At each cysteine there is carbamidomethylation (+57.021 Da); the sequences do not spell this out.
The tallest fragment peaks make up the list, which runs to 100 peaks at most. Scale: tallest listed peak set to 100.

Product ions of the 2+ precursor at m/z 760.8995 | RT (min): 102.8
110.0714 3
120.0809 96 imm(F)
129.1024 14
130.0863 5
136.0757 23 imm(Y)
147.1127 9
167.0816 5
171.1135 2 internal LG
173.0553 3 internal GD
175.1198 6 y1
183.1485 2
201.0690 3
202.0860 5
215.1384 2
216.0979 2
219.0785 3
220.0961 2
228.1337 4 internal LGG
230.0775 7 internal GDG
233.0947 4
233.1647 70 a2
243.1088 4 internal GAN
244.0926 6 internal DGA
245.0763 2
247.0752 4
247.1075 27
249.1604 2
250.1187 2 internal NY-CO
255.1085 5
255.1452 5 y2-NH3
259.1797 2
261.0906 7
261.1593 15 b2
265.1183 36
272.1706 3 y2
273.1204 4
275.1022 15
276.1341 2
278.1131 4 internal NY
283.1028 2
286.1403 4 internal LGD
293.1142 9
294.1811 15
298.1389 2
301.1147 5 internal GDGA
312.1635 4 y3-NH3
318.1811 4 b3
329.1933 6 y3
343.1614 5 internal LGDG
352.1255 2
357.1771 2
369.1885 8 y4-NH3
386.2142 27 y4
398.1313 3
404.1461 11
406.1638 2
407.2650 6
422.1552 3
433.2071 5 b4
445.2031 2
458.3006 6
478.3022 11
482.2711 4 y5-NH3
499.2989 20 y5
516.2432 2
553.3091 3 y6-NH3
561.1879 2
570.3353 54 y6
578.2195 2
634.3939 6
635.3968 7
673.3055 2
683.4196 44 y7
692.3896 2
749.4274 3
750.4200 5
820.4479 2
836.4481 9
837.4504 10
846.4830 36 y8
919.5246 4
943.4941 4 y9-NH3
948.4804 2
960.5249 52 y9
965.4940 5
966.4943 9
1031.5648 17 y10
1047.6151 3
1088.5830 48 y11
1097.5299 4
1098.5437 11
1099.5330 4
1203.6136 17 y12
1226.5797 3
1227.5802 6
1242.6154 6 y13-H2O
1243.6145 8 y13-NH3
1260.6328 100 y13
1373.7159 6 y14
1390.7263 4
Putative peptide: FLGDGANYIALGGPR - secure, 99%
Mods: none | Elemental formula: C69H105N19O20 | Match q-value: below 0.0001
Probable co-eluting peptide: EYEMESDGVALFK/2 at m/z 759.34, with y1 147.1127, b2 293.1142, y2 294.1811, y3 407.2650, b3 422.1552, y4 478.3022, y6 634.3939, y8 836.4481, y9 965.4940

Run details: Taxonomy: Mytilus edulis. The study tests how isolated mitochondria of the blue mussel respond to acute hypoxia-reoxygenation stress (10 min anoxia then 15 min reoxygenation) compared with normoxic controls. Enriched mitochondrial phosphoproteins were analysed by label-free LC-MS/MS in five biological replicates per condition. Protein digestion was performed with trypsin. Instrument = Q Exactive.